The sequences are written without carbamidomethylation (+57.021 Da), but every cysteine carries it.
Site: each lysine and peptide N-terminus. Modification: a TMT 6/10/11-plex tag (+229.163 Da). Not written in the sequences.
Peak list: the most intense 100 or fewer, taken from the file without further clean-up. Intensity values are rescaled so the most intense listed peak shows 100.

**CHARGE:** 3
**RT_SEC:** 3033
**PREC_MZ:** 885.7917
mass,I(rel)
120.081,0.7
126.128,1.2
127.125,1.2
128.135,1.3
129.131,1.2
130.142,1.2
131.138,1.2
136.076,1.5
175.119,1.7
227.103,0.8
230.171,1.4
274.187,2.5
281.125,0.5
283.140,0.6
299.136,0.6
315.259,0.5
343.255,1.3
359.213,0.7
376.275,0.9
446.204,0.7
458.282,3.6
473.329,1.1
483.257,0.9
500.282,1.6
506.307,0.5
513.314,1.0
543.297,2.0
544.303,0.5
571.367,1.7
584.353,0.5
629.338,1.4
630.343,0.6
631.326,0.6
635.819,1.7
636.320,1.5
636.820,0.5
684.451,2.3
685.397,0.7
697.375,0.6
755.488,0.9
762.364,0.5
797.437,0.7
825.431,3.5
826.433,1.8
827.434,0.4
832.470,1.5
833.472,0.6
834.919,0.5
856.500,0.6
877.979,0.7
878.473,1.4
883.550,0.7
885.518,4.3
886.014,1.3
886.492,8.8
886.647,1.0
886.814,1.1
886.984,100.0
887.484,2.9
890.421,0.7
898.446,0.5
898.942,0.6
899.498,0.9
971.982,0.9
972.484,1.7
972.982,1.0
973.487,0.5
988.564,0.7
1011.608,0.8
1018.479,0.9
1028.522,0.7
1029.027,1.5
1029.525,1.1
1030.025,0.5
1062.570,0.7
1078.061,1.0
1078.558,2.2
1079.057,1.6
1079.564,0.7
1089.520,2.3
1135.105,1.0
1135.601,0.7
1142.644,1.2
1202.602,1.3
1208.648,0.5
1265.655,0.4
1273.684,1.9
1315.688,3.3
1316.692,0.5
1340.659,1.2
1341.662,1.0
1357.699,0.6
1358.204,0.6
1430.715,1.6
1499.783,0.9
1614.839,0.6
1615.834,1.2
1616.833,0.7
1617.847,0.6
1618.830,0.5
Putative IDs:
  VLLN[Deamidated]DGGYYDPETGVFTAPLAGR - good, 95%
Mods: deamidation on N4
Molecular formula: C118[13C]4H184N27[15N]O38
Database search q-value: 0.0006
Neutral mass: 2654.353 Da
Order not fixed by the main ion series: V1-G7, P11-T13, G14-V15, P19-G22
What each peak is: 120.081 is imm(F) | 126.128 is reporter ion | 127.125 is reporter ion | 128.135 is reporter ion | 129.131 is reporter ion | 130.142 is reporter ion | 131.138 is reporter ion | 136.076 is imm(Y) | 175.119 is y1 | 230.171 is cleaved tag | 513.314 is y5 | 584.353 is y6 | 685.397 is y7 | 832.470 is y8 | 833.472 is y8 isotope | 898.446 is y17-H2O^2 | 898.942 is y17-H2O^2 isotope | 899.498 is b7 | 988.564 is y10 | 1062.570 is b8 | 1315.688 is y13 | 1316.692 is y13 isotope | 1340.659 is b10 | 1341.662 is b10 isotope | 1430.715 is y14

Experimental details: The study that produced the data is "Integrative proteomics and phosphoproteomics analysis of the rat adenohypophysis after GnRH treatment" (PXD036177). The sample was taken from Rattus norvegicus. Conditions of this sample: material: adenohypophysis; multiplexed conditions: negative control and GnRH (gonadorelin) treated. enzyme=trypsin. Recorded with HCD fragmentation (instrument: Q Exactive HF).